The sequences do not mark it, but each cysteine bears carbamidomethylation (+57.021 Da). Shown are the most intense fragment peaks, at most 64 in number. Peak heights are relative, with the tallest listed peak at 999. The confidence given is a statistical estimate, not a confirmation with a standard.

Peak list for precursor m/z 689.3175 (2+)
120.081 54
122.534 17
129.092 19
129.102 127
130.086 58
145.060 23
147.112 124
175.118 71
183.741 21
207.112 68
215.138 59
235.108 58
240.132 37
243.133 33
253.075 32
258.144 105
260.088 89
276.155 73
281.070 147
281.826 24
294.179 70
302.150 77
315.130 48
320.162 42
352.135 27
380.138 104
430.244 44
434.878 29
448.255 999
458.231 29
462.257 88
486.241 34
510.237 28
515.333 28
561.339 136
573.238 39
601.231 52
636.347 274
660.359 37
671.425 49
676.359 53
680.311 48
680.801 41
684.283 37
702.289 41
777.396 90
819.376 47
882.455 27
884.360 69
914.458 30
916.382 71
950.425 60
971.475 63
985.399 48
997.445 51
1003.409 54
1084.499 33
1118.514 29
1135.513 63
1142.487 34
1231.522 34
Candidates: {"SGDFGHTVDSVEK": "99%"}
Molecular formula: C58H88N16O23
Calculated mass: 1376.6208 Da
Error: -0.3 ppm
Intensity explained: 33%
Bonds covered: 10 of 12
Protein: Spectrin beta chain, erythrocytic (SPTB, P11277)
Protein positions: 2034-2046
Protein's organism: Homo sapiens
Cleavage: one end was not made by the enzyme
Ions assigned:
mz,ion
120.081,F immonium
129.102,y1-18
130.086,y1-17
145.060,b2
147.112,y1
258.144,y2-18
260.088,b3
276.155,y2
462.257,y4
486.241,y9^2
573.238,a6
601.231,b6
676.359,y6
680.311,p-18^2
680.801,p-17^2
684.283,b7-18
702.289,b7
777.396,y7
914.458,y8
916.382,b9
971.475,y9
985.399,b10-18
1003.409,b10
1231.522,b12

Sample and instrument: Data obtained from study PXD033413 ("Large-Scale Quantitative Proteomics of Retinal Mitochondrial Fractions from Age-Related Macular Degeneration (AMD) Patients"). Species of origin: Homo sapiens. The sample: material: retinal pigment epithelium, organelle-enriched fraction; clinical group: early AMD (Minnesota Grading System stage 2). Digested with trypsin. Acquisition instrument: Orbitrap Fusion Lumos.